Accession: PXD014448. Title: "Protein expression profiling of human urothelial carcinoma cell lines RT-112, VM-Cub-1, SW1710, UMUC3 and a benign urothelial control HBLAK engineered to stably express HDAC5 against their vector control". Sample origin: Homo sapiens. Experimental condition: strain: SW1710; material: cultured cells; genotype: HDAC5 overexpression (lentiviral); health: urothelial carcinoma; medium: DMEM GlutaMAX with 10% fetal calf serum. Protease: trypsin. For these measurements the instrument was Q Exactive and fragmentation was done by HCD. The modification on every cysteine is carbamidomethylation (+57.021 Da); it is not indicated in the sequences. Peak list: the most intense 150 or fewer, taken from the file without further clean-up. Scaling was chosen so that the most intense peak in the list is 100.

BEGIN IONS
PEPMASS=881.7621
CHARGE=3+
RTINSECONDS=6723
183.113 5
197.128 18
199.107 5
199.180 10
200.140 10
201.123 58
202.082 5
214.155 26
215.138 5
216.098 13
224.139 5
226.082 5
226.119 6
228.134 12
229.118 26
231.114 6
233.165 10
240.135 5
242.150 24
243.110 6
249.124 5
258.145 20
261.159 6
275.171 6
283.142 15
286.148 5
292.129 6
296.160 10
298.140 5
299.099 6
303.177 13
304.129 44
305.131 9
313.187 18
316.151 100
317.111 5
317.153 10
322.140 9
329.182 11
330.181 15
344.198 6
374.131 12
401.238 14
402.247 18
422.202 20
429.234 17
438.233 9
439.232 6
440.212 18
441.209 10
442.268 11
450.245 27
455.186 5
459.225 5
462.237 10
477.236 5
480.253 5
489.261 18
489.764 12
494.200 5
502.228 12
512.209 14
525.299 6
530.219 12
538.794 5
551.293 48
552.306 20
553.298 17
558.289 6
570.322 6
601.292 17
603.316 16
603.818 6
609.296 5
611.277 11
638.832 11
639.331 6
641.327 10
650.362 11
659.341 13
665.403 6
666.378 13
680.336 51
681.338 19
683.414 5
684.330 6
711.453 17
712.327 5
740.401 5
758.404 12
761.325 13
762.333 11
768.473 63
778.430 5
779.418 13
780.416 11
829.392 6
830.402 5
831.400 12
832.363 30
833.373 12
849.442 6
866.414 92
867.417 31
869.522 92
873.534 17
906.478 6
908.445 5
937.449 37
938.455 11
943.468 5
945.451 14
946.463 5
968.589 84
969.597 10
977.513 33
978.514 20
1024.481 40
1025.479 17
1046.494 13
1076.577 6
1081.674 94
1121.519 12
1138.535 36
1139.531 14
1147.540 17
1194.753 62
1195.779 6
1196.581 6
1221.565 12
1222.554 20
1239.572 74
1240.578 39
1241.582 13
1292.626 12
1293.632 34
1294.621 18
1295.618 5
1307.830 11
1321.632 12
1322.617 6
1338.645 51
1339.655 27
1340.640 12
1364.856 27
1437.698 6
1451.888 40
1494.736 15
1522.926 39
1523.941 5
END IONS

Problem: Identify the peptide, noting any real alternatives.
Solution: SLDIFTVGGSGDGVVTNSAWETFQR, 0.99

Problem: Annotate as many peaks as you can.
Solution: 183.113 is b2-H2O; 201.123 is b2; 202.082 is int. GGS; 240.135 is int. TVG-H2O; 258.145 is int. TVG; 286.148 is y2-NH3; 298.140 is b3-H2O; 303.177 is y2; 316.151 is b3; 317.111 is int. GSGD; 317.153 is b3 M+1; 401.238 is a4; 429.234 is b4; 450.245 is y3; 477.236 is int. DIFT; 551.293 is y4; 558.289 is b5-H2O; 659.341 is b6-H2O; 680.336 is y5; 681.338 is y5 M+1; 758.404 is b7-H2O; 866.414 is y6; 867.417 is y6 M+1; 937.449 is y7; 938.455 is y7 M+1; 1024.481 is y8; 1025.479 is y8 M+1; 1138.535 is y9; 1139.531 is y9 M+1; 1221.565 is y10-H2O; 1222.554 is y10-NH3; 1239.572 is y10; 1240.578 is y10 M+1; 1241.582 is y10 M+2; 1338.645 is y11; 1339.655 is y11 M+1; 1437.698 is y12; 1494.736 is y13

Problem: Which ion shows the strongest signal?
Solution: Ion: b3. m/z: 316.151. Corresponds to the first 3 residues (SLD), charge 1+.

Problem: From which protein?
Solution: Laminin subunit beta-1 (LAMB1, P07942), residues 712 to 736.